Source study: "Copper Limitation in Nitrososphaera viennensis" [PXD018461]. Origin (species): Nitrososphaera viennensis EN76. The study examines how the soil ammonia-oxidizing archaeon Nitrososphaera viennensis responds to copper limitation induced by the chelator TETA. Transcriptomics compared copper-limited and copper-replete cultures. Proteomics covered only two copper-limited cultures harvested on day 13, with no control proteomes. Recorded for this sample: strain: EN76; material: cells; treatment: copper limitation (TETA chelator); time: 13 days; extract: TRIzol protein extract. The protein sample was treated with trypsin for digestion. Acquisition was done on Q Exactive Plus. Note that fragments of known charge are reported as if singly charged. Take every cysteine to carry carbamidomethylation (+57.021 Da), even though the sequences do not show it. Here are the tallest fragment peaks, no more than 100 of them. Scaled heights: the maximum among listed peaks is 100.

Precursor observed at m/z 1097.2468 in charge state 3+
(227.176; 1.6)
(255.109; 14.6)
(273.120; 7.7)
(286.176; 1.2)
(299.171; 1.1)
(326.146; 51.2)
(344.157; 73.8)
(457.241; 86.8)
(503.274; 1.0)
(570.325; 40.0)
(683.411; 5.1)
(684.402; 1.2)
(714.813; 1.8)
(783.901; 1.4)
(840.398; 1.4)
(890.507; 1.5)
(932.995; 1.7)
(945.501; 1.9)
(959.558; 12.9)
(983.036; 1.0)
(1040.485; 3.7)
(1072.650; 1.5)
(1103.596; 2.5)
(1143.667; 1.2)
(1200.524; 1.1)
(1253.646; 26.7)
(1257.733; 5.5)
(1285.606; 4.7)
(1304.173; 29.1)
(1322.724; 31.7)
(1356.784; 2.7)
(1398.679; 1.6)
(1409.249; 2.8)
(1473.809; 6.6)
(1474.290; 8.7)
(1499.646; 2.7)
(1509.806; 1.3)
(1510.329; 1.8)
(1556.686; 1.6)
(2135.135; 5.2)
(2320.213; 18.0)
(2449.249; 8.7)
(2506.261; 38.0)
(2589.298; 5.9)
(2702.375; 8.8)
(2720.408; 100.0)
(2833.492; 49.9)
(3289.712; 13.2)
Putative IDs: {"(carb)-GATALIITGENAGNVGKIEDFREGLFSLPTR": "40%"}
Fragment annotation: 227.176 [LI internal], 255.109 [b3-H2O], 273.120 [b3], 286.176 [TAL internal], 326.146 [b4-H2O], 344.157 [b4], 457.241 [b5], 570.325 [b6], 683.411 [b7], 783.901 [y13^2], 890.507 [y8], 932.995 [y16^2], 1103.596 [y20^2], 1253.646 [y23^2], 1304.173 [y24^2], 1322.724 [y11], 1473.809 [y27^2], 2135.135 [y19], 2320.213 [y21], 2449.249 [y22], 2506.261 [y23], 2589.298 [y24-H2O], 2702.375 [y25-H2O], 2720.408 [y25], 2833.492 [y26], 3289.712 [precursor]